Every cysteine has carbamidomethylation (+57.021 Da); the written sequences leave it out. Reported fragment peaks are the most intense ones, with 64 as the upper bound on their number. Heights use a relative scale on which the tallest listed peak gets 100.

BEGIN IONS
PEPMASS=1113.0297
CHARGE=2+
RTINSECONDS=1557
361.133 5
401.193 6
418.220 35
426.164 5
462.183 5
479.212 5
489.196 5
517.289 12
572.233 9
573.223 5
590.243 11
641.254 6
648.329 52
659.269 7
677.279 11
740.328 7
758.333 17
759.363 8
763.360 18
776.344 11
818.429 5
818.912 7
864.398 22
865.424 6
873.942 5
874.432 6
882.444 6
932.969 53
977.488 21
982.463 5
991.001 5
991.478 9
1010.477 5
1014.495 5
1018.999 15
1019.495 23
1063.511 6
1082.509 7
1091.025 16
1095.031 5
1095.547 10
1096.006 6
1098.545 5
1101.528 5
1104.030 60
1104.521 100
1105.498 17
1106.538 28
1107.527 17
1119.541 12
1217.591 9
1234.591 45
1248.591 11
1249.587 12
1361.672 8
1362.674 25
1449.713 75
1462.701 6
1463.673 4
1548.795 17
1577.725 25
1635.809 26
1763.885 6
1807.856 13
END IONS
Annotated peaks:
418.220 → y3
517.289 → y4
648.329 → y5
763.360 → y6
864.398 → y7
977.488 → y8
1106.538 → y9
1234.591 → y10
1362.674 → y11
1449.713 → y12
1548.795 → y13
1635.809 → y14
1763.885 → y15
882.444 → y15^2
932.969 → y16^2
1018.999 → y18^2
361.133 → b4
462.183 → b5
590.243 → b6
677.279 → b7
776.344 → b8
991.478 → b10
1119.541 → b11
1248.591 → b12
1361.672 → b13
1462.701 → b14
1577.725 → b15
1807.856 → b17
401.193 → y3-NH3
873.942 → y15-NH3^2
1010.477 → y18-NH3^2
572.233 → b6-H2O
573.223 → b6-NH3
659.269 → b7-H2O
758.333 → b8-H2O
1101.528 → b11-H2O
1104.030 → p-H2O^2
1104.521 → p-NH3^2
1019.495 → y18^2 isotope
1249.587 → b12 isotope
Likeliest peptide: TSGDTQSVSKQELTDMVWGR
Confidence: 99%
Other contenders: none in contention
Formula: C92H149N27O35S
Precursor mass error: +0.8 ppm
Matched intensity: 83%
Cleavages seen: 15 of 19
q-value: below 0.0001
Taxon: Myxococcus xanthus
Neutral mass: 2224.045 Da
Residues whose order the peaks leave open: T1-S2, G3-D4, W18-R20

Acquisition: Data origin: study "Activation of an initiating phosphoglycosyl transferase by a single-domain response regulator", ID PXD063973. Organism(s): Myxococcus xanthus DK 1622. Sample details: strain: DK1622 background; material: cells. The proteins underwent trypsin digestion. For these measurements the instrument was Orbitrap Exploris 480 and fragmentation was done by HCD.